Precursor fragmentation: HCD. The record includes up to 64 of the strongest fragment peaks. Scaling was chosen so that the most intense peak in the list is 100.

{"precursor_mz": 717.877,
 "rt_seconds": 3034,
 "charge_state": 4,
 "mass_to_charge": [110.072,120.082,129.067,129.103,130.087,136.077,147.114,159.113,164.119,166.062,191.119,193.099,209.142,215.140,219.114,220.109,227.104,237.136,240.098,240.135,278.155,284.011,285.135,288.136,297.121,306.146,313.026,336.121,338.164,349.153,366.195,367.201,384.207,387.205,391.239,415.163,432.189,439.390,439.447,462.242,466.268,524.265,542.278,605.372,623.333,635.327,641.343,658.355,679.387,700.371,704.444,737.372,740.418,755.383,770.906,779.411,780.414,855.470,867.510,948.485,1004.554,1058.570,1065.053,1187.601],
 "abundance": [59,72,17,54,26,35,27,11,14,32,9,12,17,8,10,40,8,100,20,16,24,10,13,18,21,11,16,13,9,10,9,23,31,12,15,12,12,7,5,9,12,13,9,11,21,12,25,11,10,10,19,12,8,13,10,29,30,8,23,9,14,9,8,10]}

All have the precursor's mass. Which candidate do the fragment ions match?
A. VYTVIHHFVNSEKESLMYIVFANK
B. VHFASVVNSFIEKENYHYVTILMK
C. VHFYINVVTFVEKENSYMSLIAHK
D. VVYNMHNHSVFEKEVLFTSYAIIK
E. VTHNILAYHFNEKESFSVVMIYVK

Best fit: B
Matched b and y ions stand at 2 for A, 14 for B, 3 for C, 1 for D and 1 for E.

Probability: 0.99
Annotation:
110.07,immonium H
120.08,immonium F
129.10,y1-H2O
130.09,y1-NH3
136.08,immonium Y
147.11,y1
191.12,internal-FA-CO
209.14,a2
215.14,internal-TI
219.11,internal-FA
237.14,b2
278.16,y2
285.14,internal-HF
288.14,internal-FAS-H2O
306.15,internal-FAS
349.15,internal-NSF
366.20,b3-H2O
384.21,b3
391.24,y3
462.24,b9-H2O 2+
524.27,b5-H2O
542.28,b5
605.37,y5
623.33,b6-H2O
641.34,b6
704.44,y6
740.42,b7
755.38,b19 3+
867.51,y7
1004.55,y8
1065.05,y17 2+